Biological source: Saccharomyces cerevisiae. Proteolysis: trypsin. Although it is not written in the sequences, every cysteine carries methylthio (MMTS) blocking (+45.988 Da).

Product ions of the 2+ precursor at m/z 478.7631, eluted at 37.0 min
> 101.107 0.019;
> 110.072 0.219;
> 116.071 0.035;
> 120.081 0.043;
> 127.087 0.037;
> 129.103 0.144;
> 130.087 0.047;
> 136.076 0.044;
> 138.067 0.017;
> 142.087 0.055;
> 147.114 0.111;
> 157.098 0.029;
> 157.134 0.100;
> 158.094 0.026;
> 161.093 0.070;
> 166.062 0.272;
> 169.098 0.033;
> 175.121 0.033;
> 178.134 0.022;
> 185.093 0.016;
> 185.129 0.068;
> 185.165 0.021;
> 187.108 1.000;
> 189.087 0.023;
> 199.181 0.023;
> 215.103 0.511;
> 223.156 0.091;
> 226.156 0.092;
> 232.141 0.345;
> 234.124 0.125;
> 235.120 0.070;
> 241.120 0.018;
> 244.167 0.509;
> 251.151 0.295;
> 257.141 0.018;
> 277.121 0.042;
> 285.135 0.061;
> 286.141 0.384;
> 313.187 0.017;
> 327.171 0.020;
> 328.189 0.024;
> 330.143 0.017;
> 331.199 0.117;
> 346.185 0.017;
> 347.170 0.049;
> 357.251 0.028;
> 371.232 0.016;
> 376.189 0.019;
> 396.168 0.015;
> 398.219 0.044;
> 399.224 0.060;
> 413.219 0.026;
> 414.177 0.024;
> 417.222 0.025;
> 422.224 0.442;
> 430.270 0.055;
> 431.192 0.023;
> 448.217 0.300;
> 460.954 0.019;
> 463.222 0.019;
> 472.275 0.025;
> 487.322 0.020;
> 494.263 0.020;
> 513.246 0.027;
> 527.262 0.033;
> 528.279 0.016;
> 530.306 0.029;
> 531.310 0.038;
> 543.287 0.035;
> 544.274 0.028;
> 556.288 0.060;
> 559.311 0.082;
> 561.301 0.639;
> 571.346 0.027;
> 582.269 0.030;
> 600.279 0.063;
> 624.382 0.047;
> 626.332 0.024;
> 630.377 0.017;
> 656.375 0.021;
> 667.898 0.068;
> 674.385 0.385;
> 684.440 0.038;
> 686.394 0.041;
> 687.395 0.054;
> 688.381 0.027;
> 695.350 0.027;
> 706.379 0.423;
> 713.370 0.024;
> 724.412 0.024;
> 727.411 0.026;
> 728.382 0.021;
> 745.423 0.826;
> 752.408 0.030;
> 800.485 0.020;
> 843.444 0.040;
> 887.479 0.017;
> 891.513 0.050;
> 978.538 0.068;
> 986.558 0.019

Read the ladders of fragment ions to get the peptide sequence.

The 2+ precursor at m/z 478.7631 corresponds to a neutral mass of 955.512 Da.

y ladder from the C-terminus, baseline water + proton = 19.018:
y1 147.114: +128.096 = K
y2 244.167: +97.053 = P
y3 331.199: +87.032 = S
y4 430.270: +99.071 = V
y5 559.311: +129.041 = E
y6 706.379: +147.068 = F
y7 843.444: +137.065 = H
The whole peptide (MH+) lies 113.07 above the last y ion, matching L/I

b series, N-terminal end first, starting from the mass of a proton (1.007):
b2 251.151: +250.144 = a gap (could be H + L/I, in either order)
b3 398.219: +147.068 = F
b4 527.262: +129.043 = E
b5 626.332: +99.070 = V
b6 713.370: +87.038 = S
Spacing between the final b ion and MH+ minus water: 225.14 = a gap (could be K + P, in either order)

IHFEVSPK matches; calculated mass 955.513 Da. The masses do not tell L from I, so that choice is not read from the ladders.

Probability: 0.99
Fragment annotation: y1 at 147.114 | y2 at 244.167 | y3 at 331.199 | y4 at 430.270 | y5 at 559.311 | y6 at 706.379 | y7 at 843.444 | y7(2+) at 422.224 | b2 at 251.151 | b3 at 398.219 | b4 at 527.262 | b5 at 626.332 | b6 at 713.370 | y1-H2O at 129.103 | y1-NH3 at 130.087 | y2-H2O at 226.156 | y3-H2O at 313.187 | y7-H2O(2+) at 413.219 | b6-H2O at 695.350 | a2 at 223.156 | int. FEV at 376.189 | int. HFE-H2O at 396.168 | int. HFE at 414.177 | int. FEVS at 463.222 | int. HFEV at 513.246 | imm. K at 101.107 | imm. H at 110.072 | imm. F at 120.081